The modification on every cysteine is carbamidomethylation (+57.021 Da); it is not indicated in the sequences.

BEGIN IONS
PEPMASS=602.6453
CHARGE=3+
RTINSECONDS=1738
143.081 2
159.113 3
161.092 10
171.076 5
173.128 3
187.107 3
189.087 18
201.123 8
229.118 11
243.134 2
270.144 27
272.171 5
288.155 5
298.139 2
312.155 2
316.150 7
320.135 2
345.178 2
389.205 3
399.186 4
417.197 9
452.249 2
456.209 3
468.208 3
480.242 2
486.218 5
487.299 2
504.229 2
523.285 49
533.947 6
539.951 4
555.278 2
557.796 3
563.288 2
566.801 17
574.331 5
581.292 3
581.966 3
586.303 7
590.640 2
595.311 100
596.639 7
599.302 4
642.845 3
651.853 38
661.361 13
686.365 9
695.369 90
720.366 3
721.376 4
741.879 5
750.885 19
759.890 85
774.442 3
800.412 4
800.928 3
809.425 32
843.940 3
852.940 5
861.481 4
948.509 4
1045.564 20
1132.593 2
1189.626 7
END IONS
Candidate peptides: {"TSVESLGSPSSLSSSKPR": "99%"}
Modified residues: none | Elemental formula: C74H128N22O30 | Calculated monoisotopic mass: 1804.9167 Da | Explained intensity: 93% | Cleavages seen: 15 of 17 | Neutral mass: 1804.914 Da | Residues the ladder does not order: S15-K16, P17-R18
Assigned peaks:
mz,ion
159.113,int(SV-CO)
161.092,a2
171.076,b2-H2O
173.128,int(SL-CO)
187.107,int(SV)
189.087,b2
201.123,int(SL)
229.118,int(VE)
270.144,b3-H2O
272.171,y2
288.155,b3
298.139,int(SVE-H2O)
316.150,int(SVE)
345.178,int(SLGS)
389.205,a4
399.186,b4-H2O
417.197,b4
486.218,b5-H2O
487.299,y4
504.229,b5
523.285,y10^2
539.951,y16^3
557.796,y11-H2O^2
566.801,y11^2
574.331,y5
586.303,y12-H2O^2
595.311,y12^2
596.639,prec-H2O^3
599.302,b6-H2O
642.845,y13-H2O^2
651.853,y13^2
661.361,y6
686.365,y14-H2O^2
695.369,y14^2
750.885,y15-H2O^2
759.890,y15^2
774.442,y7
800.412,y16-H2O^2
809.425,y16^2
843.940,y17-H2O^2
852.940,y17^2
861.481,y8
948.509,y9
1045.564,y10
1132.593,y11
1189.626,y12

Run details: Conditions of this sample: run type: standard. Fragmentation type: HCD. No biological sample was used; the peptides were synthesised.